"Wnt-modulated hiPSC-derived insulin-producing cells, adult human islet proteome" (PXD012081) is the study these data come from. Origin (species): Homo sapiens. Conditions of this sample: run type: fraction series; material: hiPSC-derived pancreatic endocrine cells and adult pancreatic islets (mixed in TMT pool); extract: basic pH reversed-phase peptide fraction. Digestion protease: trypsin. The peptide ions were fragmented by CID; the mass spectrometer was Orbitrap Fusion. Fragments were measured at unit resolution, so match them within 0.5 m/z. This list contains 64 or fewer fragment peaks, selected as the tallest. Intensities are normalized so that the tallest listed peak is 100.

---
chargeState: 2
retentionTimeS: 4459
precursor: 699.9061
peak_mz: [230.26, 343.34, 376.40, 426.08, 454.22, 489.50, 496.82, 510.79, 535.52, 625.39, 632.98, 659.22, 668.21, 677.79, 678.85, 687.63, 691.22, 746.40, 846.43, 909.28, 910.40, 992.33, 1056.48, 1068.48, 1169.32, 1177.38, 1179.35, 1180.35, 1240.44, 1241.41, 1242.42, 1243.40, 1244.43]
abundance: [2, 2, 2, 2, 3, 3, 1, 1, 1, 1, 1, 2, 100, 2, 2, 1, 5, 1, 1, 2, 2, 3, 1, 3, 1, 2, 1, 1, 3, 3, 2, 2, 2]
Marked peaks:
489.50,y2 +LK(+229.16)
910.40,b5
691.22,prec-H2O²⁺
Putative peptide: (+229.16)-LM(+15.99)YQELK(+229.16), fairly high, 90%
Modified residues: a TMT 6/10/11-plex tag on the N-terminus, oxidation on M2 and a TMT 6/10/11-plex tag on K7
Error: -1.3 ppm
Backbone bonds with an ion: 1 of 6
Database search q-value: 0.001
From protein: 5'-3' exonuclease PLD3 (PLD3, Q8IV08)
Protein's organism: Homo sapiens
Observed mass: 1397.798 Da
Residues the ladder does not order: L1-E5, L6-K7